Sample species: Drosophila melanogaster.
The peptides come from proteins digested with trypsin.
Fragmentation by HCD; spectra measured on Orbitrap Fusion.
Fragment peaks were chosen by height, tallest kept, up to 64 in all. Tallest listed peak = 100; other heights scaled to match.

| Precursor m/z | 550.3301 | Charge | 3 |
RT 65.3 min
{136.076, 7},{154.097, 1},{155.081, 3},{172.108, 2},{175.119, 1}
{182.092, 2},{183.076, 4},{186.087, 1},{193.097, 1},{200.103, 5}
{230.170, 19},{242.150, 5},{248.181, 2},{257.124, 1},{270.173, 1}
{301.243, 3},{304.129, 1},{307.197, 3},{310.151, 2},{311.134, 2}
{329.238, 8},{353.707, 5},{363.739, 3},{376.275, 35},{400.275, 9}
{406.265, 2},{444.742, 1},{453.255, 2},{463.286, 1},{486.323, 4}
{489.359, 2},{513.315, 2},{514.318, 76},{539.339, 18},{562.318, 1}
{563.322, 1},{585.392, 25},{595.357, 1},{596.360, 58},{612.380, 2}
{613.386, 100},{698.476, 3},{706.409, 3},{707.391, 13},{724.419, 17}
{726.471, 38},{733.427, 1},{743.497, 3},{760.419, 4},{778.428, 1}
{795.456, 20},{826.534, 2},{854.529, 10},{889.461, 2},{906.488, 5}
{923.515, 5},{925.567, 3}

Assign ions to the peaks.
136.076 imm Y
172.108 QA-CO internal
186.087 AN internal
200.103 QA internal
230.170 intact tag
242.150 LQ internal
257.124 AQG internal
270.173 y2(2+)
301.243 a1
329.238 b1
376.275 y1
400.275 b2
486.323 a3
514.318 b3
539.339 y2
585.392 a4
596.360 y3
613.386 b4
698.476 a5
706.409 y4-H2O
707.391 y4-NH3
724.419 y4
726.471 b5
778.428 y5-NH3
795.456 y5
826.534 a6
854.529 b6
906.488 y6-NH3
923.515 y6
925.567 b7

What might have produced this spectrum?
(tmt)-VANVLQAQGYK(tmt)
ID confidence: confident, 99%
Also possible: none